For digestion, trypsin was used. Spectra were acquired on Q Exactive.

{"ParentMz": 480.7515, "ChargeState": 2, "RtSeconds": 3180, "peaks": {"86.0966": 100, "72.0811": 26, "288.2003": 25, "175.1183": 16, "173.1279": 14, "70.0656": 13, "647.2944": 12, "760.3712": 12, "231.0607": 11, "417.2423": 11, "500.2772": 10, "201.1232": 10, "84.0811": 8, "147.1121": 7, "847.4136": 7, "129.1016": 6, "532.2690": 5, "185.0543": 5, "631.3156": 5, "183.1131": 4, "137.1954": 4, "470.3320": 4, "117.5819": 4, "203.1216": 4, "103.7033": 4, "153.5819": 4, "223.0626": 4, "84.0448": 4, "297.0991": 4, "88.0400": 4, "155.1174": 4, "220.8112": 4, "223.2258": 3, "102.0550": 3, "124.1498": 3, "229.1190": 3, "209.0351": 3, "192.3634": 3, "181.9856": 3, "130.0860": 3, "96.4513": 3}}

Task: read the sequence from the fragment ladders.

In neutral form, the 2+ precursor at m/z 480.7515 has a mass of 959.488 Da.

y fragments, read from the C-terminus, starting with one water and one proton (19.018):
y1 175.1183: +156.1005 = R
y3 417.2423: +242.1240 = a mass that would fit E + L/I, or K + N
y4 532.2690: +115.0267 = D
y5 647.2944: +115.0254 = D
y6 760.3712: +113.0768 = L/I
y7 847.4136: +87.0424 = S
Last y ion to MH+: 113.08 = L/I

That gives LSLDD<gap 242.1240>R; these steps do not settle the rest. Read L as L or I.

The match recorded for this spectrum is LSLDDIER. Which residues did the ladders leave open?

242.1240 = IE (calculated 242.127)
Peptide mass: 959.492 Da (calculated).

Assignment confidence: very strong
Peaks accounted for:
| m/z | ion |
|---|---|
| 84.0448 | immonium E-H2O |
| 86.0966 | immonium L/I |
| 88.0400 | immonium D |
| 102.0550 | immonium E |
| 173.1279 | a2+ |
| 175.1183 | y1+ |
| 183.1131 | b2-H2O+ |
| 201.1232 | b2+ |
| 229.1190 | LD internal |
| 231.0607 | DD internal |
| 417.2423 | y3+ |
| 532.2690 | y4+ |
| 647.2944 | y5+ |
| 760.3712 | y6+ |
| 847.4136 | y7+ |